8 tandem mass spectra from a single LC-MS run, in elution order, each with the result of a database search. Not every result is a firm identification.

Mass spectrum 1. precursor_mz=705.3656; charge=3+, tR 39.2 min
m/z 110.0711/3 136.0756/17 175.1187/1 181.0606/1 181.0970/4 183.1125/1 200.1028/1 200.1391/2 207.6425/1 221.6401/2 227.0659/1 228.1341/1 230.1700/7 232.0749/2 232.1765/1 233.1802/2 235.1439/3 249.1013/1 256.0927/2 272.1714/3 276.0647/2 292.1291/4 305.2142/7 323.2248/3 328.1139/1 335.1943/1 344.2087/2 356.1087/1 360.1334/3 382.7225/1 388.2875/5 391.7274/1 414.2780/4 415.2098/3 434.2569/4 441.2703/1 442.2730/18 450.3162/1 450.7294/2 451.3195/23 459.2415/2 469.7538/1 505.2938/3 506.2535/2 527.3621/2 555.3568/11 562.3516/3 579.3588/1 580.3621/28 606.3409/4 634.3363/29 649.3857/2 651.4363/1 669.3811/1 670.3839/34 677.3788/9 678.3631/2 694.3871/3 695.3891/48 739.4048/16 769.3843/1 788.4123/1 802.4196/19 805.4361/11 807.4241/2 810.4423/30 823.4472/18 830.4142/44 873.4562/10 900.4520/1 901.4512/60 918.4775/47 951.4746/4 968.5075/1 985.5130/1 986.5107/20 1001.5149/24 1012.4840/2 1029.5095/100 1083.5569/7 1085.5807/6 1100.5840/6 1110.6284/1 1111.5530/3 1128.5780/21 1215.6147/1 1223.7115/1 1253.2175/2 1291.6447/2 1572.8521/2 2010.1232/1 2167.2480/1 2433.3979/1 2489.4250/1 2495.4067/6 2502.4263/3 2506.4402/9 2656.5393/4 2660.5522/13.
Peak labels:
- y1, 451.3195
- y2, 580.3621
- y3, 695.3891
- y4, 823.4472
- y5, 986.5107
- y6, 1085.5807
- b1, 442.2730
- b1++, 221.6401
- b2, 555.3568
- b3, 670.3839
- b4, 830.4142
- b5, 901.4512
- b6, 1029.5095
- b7, 1128.5780
- b8, 1291.6447
- y2-H2O, 562.3516
- y3-H2O, 677.3788
- y3-NH3, 678.3631
- y4-H2O, 805.4361
- y5-H2O, 968.5075
- b6-NH3, 1012.4840
- b6-H2O++, 506.2535
- b7-NH3, 1111.5530
- a1, 414.2780
- a2, 527.3621
- a4, 802.4196
- a5, 873.4562
- a6, 1001.5149
- a7, 1100.5840
- int AQ, 200.1028
- int QV-CO, 200.1391
- int QV, 228.1341
- int C[Carbamidomethyl]A, 232.0749
- int DC[Carbamidomethyl], 276.0647
- int YQ, 292.1291
- int C[Carbamidomethyl]AQ, 360.1334
- imm(H), 110.0711
- imm(Y), 136.0756
- whole tag, 305.2142
Sequence: [TMTpro]-HIDC[Carbamidomethyl]AQVYQN[Deamidated]EK[TMTpro], 0.99

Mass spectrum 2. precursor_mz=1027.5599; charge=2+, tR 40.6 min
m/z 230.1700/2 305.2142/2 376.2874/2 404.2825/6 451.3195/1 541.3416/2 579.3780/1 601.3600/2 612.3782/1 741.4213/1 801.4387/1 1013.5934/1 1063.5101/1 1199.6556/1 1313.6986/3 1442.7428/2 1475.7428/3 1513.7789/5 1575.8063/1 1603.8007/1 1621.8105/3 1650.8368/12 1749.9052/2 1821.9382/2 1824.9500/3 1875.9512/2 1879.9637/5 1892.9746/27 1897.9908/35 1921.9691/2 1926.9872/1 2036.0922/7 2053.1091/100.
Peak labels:
- y1, 451.3195
- y3, 579.3780
- y5, 801.4387
- y7, 1013.5934
- y9, 1199.6556
- y10, 1313.6986
- y11, 1442.7428
- y12, 1513.7789
- y13, 1650.8368
- b1, 404.2825
- b2, 541.3416
- b3, 612.3782
- b4, 741.4213
- b11, 1475.7428
- b13, 1603.8007
- a1, 376.2874
- a13, 1575.8063
- whole tag, 305.2142
Sequence: [TMTpro]-VHAENGELVAEGAK[TMTpro] plus a sodium ion in place of a proton (+21.982 Da), site not determined, 0.90

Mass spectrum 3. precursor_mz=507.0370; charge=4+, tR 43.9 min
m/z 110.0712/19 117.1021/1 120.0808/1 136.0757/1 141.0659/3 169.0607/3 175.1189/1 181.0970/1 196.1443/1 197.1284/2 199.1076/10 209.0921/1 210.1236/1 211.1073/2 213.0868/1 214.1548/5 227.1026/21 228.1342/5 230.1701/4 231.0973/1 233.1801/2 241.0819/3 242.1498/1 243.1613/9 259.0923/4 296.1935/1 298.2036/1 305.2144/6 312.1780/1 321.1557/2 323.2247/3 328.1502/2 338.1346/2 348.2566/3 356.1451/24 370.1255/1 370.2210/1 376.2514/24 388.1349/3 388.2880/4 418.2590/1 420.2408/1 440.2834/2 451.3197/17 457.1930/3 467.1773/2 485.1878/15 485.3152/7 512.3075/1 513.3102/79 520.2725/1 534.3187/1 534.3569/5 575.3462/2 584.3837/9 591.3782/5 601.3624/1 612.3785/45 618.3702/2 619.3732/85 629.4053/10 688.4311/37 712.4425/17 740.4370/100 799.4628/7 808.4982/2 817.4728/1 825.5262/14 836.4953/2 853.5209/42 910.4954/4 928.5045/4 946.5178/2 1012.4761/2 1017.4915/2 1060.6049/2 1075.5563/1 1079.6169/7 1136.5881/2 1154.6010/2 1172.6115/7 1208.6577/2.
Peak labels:
- y1, 451.3197
- y3, 591.3782
- y3++, 296.1935
- y4, 688.4311
- y5, 817.4728
- y6, 946.5178
- y7, 1075.5563
- y8, 1172.6115
- b1, 376.2514
- b2, 513.3102
- b3, 612.3785
- b4, 740.4370
- b5, 853.5209
- b7, 1079.6169
- b8, 1208.6577
- y5-H2O, 799.4628
- y6-H2O, 928.5045
- y8-H2O, 1154.6010
- b5-NH3, 836.4953
- b5-H2O++, 418.2590
- a1, 348.2566
- a2, 485.3152
- a3, 584.3837
- a4, 712.4425
- a5, 825.5262
- int T[Dehydrated]G, 141.0659
- int PT[Dehydrated], 181.0970
- int PE-CO, 199.1076
- int PE-H2O, 209.0921
- int QI-CO, 214.1548
- int PE, 227.1026
- int VQ, 228.1342
- int EE-CO, 231.0973
- int EE-H2O, 241.0819
- int QI, 242.1498
- int EE, 259.0923
- int PEE-H2O, 338.1346
- int PEE, 356.1451
- int EEE-H2O, 370.1255
- int EEE, 388.1349
- int PEEE, 485.1878
- imm(H), 110.0712
- whole tag, 305.2144
Sequence: [TMTpro]-AHVQIPEEEPT[Dehydrated]GK[TMTpro], 0.85

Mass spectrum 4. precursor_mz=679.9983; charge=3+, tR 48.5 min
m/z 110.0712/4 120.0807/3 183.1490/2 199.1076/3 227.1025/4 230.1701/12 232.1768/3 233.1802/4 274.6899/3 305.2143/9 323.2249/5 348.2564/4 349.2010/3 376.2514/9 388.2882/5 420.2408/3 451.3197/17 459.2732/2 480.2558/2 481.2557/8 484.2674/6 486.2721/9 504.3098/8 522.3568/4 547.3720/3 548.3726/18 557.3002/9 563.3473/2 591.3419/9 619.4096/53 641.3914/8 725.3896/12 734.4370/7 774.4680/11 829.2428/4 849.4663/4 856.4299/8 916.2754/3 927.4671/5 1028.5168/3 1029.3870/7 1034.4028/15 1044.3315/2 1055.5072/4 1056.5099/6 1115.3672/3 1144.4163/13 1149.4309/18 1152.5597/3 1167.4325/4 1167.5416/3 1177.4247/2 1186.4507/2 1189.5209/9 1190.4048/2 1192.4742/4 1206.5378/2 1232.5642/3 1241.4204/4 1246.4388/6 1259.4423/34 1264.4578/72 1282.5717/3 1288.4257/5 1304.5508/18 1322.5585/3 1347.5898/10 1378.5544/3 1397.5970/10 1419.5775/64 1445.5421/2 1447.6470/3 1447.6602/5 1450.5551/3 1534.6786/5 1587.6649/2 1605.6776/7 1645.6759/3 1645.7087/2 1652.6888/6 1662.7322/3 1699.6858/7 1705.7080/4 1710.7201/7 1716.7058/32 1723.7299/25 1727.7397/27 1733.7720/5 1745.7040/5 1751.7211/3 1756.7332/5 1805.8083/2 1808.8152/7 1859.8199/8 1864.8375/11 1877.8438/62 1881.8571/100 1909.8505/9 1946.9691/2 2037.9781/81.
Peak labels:
- y1, 451.3197
- y2, 522.3568
- y3, 619.4096
- y4, 734.4370
- y5, 849.4663
- y10, 1447.6470
- y11, 1534.6786
- y12, 1662.7322
- b1, 376.2514
- b2, 504.3098
- b3, 591.3419
- b8, 1189.5209
- b9, 1304.5508
- b10, 1419.5775
- b12, 1587.6649
- y12-NH3, 1645.7087
- a1, 348.2564
- a3, 563.3473
- precursor, 2037.9781
- imm(F), 120.0807
- whole tag, 305.2143
Sequence: [TMTpro]-AQSPC[Carbamidomethyl]FGDDDPAK[TMTpro] with a sodium ion in place of a proton (+21.982 Da); the site is not settled, 0.90

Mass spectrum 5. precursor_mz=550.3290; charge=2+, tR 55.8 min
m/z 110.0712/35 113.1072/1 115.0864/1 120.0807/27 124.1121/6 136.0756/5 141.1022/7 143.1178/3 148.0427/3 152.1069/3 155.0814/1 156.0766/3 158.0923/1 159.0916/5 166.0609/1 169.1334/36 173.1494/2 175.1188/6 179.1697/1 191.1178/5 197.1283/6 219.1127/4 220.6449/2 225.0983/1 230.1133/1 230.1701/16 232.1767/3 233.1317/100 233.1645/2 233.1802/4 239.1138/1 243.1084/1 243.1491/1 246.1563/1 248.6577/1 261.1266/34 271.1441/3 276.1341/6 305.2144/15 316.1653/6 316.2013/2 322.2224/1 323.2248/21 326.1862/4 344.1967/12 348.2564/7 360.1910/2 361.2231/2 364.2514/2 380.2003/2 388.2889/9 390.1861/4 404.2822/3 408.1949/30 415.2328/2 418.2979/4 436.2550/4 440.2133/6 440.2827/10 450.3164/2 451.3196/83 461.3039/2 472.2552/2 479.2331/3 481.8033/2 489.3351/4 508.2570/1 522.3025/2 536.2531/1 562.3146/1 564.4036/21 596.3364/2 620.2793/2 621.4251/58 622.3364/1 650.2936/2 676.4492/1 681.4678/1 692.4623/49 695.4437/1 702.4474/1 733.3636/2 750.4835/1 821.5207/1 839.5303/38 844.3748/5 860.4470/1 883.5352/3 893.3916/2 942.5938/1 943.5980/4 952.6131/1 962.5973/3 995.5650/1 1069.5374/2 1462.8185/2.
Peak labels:
- y1, 451.3196
- y2, 564.4036
- y3, 621.4251
- y4, 692.4623
- y5, 839.5303
- y6, 952.6131
- b2, 261.1266
- b3, 408.1949
- b4, 479.2331
- b5, 536.2531
- b2-CH4SO, 197.1283
- b3-CH4SO, 344.1967
- b3-H2O, 390.1861
- b4-CH4SO, 415.2328
- b5-CH4SO, 472.2552
- a2, 233.1317
- a3, 380.2003
- a5, 508.2570
- int FA-CO, 191.1178
- int FA, 219.1127
- int FAG, 276.1341
- imm(F), 120.0807
- whole tag, 305.2144
Sequence: M[Oxidation]IFAGIK[TMTpro], 0.99

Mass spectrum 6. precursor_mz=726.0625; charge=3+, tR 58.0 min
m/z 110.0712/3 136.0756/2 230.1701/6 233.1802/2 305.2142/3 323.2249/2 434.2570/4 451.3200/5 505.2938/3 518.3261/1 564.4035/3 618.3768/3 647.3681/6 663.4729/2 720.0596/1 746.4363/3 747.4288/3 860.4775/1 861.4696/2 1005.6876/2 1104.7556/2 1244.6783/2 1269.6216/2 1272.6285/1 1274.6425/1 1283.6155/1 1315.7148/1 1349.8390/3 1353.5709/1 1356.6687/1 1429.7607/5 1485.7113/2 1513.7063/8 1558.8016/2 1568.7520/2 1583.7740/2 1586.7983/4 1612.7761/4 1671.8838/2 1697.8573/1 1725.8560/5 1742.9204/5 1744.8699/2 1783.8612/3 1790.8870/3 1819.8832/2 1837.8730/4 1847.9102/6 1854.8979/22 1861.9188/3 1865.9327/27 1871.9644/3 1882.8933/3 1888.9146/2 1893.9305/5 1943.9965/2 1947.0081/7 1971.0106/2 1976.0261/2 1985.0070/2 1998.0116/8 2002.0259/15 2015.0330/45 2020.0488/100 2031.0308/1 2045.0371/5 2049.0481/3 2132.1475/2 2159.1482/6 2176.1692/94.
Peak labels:
- y1, 451.3200
- y2, 564.4035
- y3, 663.4729
- y8, 1244.6783
- y9, 1315.7148
- y10, 1429.7607
- y11, 1558.8016
- y12, 1671.8838
- y13, 1742.9204
- b1, 434.2570
- b2, 505.2938
- b3, 618.3768
- b5, 861.4696
- b11, 1513.7063
- b12, 1612.7761
- b13, 1725.8560
- a11, 1485.7113
- a13, 1697.8573
- precursor-H2O+++, 720.0596
- precursor, 2176.1692
- whole tag, 305.2142
Sequence: [TMTpro]-EALENANTNTEVLK[TMTpro] with a sodium ion in place of a proton (+21.982 Da); the site is not settled, 0.40

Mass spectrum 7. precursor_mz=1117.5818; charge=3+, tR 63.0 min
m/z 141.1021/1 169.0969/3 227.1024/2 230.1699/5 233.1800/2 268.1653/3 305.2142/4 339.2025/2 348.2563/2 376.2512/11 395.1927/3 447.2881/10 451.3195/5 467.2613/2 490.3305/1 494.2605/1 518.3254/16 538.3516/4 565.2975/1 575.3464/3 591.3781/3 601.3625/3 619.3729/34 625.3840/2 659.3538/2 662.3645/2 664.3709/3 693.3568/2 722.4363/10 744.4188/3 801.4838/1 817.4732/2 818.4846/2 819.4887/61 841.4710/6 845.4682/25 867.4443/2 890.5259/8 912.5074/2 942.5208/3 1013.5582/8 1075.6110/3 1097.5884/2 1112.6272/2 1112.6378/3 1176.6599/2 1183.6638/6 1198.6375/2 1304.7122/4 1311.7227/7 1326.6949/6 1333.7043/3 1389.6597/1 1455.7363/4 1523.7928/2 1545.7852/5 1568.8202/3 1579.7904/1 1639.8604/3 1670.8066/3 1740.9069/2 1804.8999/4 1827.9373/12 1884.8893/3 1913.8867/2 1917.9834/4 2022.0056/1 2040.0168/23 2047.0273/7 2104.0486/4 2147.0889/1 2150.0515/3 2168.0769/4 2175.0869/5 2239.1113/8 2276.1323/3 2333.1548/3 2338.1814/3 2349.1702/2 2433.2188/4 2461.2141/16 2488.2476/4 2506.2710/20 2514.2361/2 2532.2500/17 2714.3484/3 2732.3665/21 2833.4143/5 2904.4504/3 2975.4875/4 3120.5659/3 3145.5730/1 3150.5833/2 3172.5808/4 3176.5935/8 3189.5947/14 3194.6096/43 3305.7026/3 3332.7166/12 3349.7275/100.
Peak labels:
- y1, 451.3195
- y2, 538.3516
- y3, 625.3840
- y4, 722.4363
- y5, 819.4887
- y6, 890.5259
- y8, 1075.6110
- y9, 1176.6599
- y11, 1304.7122
- y12, 1455.7363
- y13, 1568.8202
- y14, 1639.8604
- y15, 1740.9069
- y16, 1827.9373
- y18, 2040.0168
- y19, 2168.0769
- y20, 2239.1113
- y21, 2338.1814
- y23, 2506.2710
- y25, 2732.3665
- y26, 2833.4143
- y27, 2904.4504
- y28, 2975.4875
- b1, 376.2512
- b2, 447.2881
- b3, 518.3254
- b4, 619.3729
- b6, 845.4682
- b7, 942.5208
- b8, 1013.5582
- b9, 1112.6272
- b10, 1183.6638
- b11, 1311.7227
- b13, 1523.7928
- b18, 2047.0273
- b19, 2104.0486
- b20, 2175.0869
- b21, 2276.1323
- b22, 2333.1548
- b23, 2461.2141
- b24, 2532.2500
- y5-H2O, 801.4838
- y18-H2O, 2022.0056
- y19-H2O, 2150.0515
- y23-H2O, 2488.2476
- y25-H2O, 2714.3484
- b4-H2O, 601.3625
- b24-H2O, 2514.2361
- a1, 348.2563
- a3, 490.3305
- a4, 591.3781
- a6, 817.4732
- a20, 2147.0889
- a23, 2433.2188
- int PA-CO, 141.1021
- int PA, 169.0969
- int PE, 227.1024
- int PAV, 268.1653
- int PAVA, 339.2025
- int PEPA, 395.1927
- int PAVAQ, 467.2613
- int PEPAV, 494.2605
- int PEPAVA, 565.2975
- whole tag, 305.2142
Sequence: [TMTpro]-AAATPEPAVAQPDSTALEGATGQAPPSSK[TMTpro] and a sodium ion in place of a proton (+21.982 Da), position not fixed by the fragments, 0.90

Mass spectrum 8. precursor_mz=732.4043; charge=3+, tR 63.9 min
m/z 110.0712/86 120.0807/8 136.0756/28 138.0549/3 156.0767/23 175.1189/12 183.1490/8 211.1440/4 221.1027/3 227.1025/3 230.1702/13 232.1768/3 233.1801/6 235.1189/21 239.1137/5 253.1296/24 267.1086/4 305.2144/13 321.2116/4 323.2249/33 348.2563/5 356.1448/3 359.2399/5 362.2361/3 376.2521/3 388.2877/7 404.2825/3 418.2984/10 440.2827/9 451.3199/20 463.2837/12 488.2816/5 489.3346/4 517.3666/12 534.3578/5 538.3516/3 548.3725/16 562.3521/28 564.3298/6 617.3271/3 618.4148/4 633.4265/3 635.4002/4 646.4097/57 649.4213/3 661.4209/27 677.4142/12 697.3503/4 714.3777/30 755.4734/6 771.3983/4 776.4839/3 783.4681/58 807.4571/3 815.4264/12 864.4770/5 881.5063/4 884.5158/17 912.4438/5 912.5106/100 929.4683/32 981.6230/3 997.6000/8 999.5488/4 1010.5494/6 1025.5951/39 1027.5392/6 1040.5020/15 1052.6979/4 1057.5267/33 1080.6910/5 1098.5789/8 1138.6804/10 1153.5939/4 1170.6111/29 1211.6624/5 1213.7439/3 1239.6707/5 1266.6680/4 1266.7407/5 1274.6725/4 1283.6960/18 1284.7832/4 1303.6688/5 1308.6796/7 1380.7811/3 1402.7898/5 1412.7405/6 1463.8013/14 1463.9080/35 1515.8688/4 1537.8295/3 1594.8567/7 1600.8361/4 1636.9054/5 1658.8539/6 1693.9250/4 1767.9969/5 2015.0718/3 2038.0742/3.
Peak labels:
- y1, 175.1189
- y3, 359.2399
- y4, 488.2816
- y5, 617.3271
- y6, 714.3777
- y7, 815.4264
- y8, 929.4683
- y9, 1057.5267
- y10, 1170.6111
- y11, 1283.6960
- y12, 1412.7405
- b1, 418.2984
- b2, 517.3666
- b3, 646.4097
- b4, 783.4681
- b5, 912.5106
- b6, 1025.5951
- b7, 1138.6804
- b8, 1266.7407
- b9, 1380.7811
- y6-NH3, 697.3503
- y8-NH3, 912.4438
- y9-NH3, 1040.5020
- y10-NH3, 1153.5939
- y11-NH3, 1266.6680
- a3, 618.4148
- a4, 755.4734
- a5, 884.5158
- a6, 997.6000
- int PE, 227.1025
- int EH-CO, 239.1137
- int EH, 267.1086
- int PEE, 356.1448
- imm(H), 110.0712
- whole tag, 305.2144
Sequence: [TMTpro]-LVEHELLQNTPEEIAR, 0.99

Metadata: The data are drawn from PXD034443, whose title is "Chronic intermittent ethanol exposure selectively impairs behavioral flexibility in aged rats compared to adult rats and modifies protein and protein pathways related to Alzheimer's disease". Species of origin: Rattus norvegicus. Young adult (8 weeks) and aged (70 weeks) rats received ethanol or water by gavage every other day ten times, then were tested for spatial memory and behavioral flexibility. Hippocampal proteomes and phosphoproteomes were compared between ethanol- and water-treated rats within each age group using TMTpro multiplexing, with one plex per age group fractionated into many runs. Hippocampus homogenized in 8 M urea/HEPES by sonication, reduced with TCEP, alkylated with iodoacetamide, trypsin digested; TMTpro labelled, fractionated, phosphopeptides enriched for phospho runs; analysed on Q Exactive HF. Protease: trypsin. Instrument: Q Exactive HF.